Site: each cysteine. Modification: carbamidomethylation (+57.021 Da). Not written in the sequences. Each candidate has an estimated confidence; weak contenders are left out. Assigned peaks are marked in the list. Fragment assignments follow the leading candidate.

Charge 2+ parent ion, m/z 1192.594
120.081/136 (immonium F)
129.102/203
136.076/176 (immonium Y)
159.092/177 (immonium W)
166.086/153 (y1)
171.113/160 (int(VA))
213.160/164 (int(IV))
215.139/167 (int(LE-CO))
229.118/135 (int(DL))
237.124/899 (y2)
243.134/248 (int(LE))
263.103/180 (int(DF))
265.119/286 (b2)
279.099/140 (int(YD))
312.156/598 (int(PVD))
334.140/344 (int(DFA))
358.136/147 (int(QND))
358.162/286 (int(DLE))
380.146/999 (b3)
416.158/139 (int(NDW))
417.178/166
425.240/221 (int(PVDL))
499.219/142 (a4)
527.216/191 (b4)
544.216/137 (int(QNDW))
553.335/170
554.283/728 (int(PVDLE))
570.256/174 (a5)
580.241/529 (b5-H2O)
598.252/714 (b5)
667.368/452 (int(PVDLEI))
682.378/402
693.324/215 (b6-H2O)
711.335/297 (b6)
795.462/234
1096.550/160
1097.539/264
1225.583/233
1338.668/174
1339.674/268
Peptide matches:
* TYDFAIQNDWKPVDLEIVAF | fairly confident, 90%
Mods: none; Calculated monoisotopic mass: 2383.1736 Da; Cleavages seen: 7 of 19; Observed mass: 2383.173 Da; Specificity: one end was not made by the enzyme; Residues the ladder does not order: T1-Y2, Q7-V18

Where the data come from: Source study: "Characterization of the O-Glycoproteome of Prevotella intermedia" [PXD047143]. Source organism: Prevotella intermedia ATCC 25611 = DSM 20706. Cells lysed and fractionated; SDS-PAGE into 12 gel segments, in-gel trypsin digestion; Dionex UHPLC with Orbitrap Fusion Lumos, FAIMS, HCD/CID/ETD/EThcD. The sample: strain: ATCC 25611. Peptides were generated by digestion with trypsin. Instrument = Orbitrap Fusion Lumos.